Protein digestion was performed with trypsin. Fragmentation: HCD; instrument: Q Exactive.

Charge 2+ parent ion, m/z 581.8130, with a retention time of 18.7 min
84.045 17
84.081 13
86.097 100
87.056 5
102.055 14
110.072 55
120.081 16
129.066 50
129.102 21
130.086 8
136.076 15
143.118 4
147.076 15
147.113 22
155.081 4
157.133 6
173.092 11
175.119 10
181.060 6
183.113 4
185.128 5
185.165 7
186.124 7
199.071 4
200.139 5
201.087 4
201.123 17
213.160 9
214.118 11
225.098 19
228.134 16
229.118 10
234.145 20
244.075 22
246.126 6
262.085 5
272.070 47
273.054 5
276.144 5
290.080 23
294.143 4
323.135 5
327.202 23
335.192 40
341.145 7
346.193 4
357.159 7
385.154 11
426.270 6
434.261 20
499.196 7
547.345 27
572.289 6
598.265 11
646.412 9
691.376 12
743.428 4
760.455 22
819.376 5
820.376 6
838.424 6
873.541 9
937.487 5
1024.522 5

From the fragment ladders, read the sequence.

The neutral mass calculated from the precursor m/z 581.8130 and charge 2+ is 1161.611 Da.

Start at 19.018 (water plus a proton) and follow the y series from the C-terminus:
y1 147.113: +128.095 = K
y2 234.145: +87.032 = S
y3 335.192: +101.047 = T
y4 434.261: +99.069 = V
y5 547.345: +113.084 = L/I
y6 646.412: +99.067 = V
y7 760.455: +114.043 = N
y8 873.541: +113.086 = L/I
Last y ion to whole peptide (MH+): 289.08 = a mass that would fit C(+57.02) + E

Reading, N- to C-terminus: (289.08 Da)LNVLVTSK (unresolved stretches are given as masses). L = Leu or Ile.

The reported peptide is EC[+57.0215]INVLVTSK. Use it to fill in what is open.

EC[+57.0215] weighs 289.073, for the gap of 289.08.
The whole peptide comes to 1161.606 Da, against 1161.611 measured.

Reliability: 0.99
Ion assignments: 147.11 = y1, 234.15 = y2, 335.19 = y3, 434.26 = y4, 547.35 = y5, 646.41 = y6, 760.46 = y7, 873.54 = y8, 290.08 = b2, 129.10 = y1-H2O, 130.09 = y1-NH3, 743.43 = y7-NH3, 272.07 = b2-H2O, 385.15 = b3-H2O, 499.20 = b4-H2O, 598.27 = b5-H2O, 102.06 = a1, 262.09 = a2, 183.11 = VT-H2O internal, 185.17 = VL-CO internal, 186.12 = NV-CO internal, 200.14 = IN-CO internal, 201.12 = VT internal, 213.16 = VL internal, 214.12 = NV internal, 228.13 = IN internal, 327.20 = INV internal, 426.27 = NVLV internal, 84.05 = imm E-H2O, 84.08 = imm K-NH3, 86.10 = imm L/I, 87.06 = imm N